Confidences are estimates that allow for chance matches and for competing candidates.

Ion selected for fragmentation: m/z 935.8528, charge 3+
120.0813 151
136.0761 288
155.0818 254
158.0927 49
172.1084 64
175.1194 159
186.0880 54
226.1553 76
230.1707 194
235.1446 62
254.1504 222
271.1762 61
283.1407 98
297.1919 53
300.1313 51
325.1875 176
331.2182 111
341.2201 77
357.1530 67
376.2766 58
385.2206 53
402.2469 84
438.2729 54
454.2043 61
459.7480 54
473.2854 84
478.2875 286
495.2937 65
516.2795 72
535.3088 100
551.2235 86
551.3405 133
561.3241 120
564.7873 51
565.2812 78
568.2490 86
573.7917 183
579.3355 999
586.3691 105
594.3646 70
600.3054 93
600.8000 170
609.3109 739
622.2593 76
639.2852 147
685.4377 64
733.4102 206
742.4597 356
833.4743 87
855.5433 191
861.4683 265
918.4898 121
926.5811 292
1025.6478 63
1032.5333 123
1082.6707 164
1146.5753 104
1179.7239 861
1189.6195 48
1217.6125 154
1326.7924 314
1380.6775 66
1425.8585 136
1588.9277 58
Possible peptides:
- (tmt)-TFTPGQGNNAYVFPGVALGVIAGGIR, confident
Modified residues: a TMT 6/10/11-plex tag on the N-terminus
Intensity explained: 78%
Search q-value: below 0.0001
Protein's organism: Mus musculus
Observed mass: 2804.537 Da
Order not shown by the fragments: P4-G5, G23-I25
Annotation: 120.08 (imm. F); 136.08 (imm. Y); 155.08 (internal PG); 158.09 (y1-NH3); 175.12 (y1); 186.09 (internal GQ); 230.17 (tag ion); 254.15 (internal PGV); 271.18 (y2-NH3); 283.14 (internal PGQ); 300.13 (internal QGN); 325.19 (internal PGVA); 331.22 (b1); 341.22 (internal GVAL); 357.15 (internal GQGN); 385.22 (y4-NH3); 402.25 (y4); 438.27 (internal PGVAL); 454.20 (internal PGQGN); 473.29 (y5); 478.29 (b2); 495.29 (internal PGVALG); 551.34 (a3); 561.32 (b3-H2O); 568.25 (internal PGQGNN); 579.34 (b3); 586.37 (y6); 685.44 (y7); 733.41 (b5); 742.46 (y8); 833.47 (a6); 855.54 (y9); 861.47 (b6); 918.49 (b7); 926.58 (y10); 1025.65 (y11); 1032.53 (b8); 1082.67 (y12); 1146.58 (b9); 1179.72 (y13); 1189.62 (a10); 1217.61 (b10); 1326.79 (y14); 1380.68 (b11); 1425.86 (y15); 1588.93 (y16)

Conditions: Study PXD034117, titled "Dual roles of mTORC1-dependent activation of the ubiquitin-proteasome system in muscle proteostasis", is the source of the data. Derived from Mus musculus. Recorded for this sample: material: skeletal muscle. Proteins were proteolysed with trypsin. Note that the instrument was Q Exactive HF.